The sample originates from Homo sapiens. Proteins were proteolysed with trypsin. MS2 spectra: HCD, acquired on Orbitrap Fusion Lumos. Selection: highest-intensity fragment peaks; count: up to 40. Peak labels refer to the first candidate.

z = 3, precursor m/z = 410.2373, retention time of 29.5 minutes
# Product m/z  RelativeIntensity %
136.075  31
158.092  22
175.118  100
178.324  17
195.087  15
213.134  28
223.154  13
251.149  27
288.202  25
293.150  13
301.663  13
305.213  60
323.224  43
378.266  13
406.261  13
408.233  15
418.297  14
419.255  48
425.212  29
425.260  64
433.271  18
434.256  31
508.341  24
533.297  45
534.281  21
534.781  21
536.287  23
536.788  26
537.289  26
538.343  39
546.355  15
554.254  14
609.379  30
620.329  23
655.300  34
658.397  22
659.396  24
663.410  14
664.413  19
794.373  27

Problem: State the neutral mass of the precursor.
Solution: With 1.00728 as the proton mass, (m/z − 1.00728) × 3 = 1227.690 Da.

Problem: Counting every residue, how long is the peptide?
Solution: It has 8 residues.

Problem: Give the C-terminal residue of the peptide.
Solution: That is arginine (R).

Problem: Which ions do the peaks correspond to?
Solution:
- 158.092: y1-NH3
- 175.118: y1
- 213.134: y3++
- 223.154: IH-CO internal
- 251.149: IH internal
- 288.202: y2
- 305.213: intact tag
- 408.233: y3-NH3
- 419.255: b1
- 425.260: y3
- 533.297: b2
- 538.343: y4
- 609.379: y5
- 620.329: b3

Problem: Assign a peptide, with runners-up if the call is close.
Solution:
#1 [TMTpro]-NNSAIHIR (fairly high, 90%)

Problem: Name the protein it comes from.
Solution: Ribonuclease P protein subunit p20 (POP7, O75817), residues 126 to 133.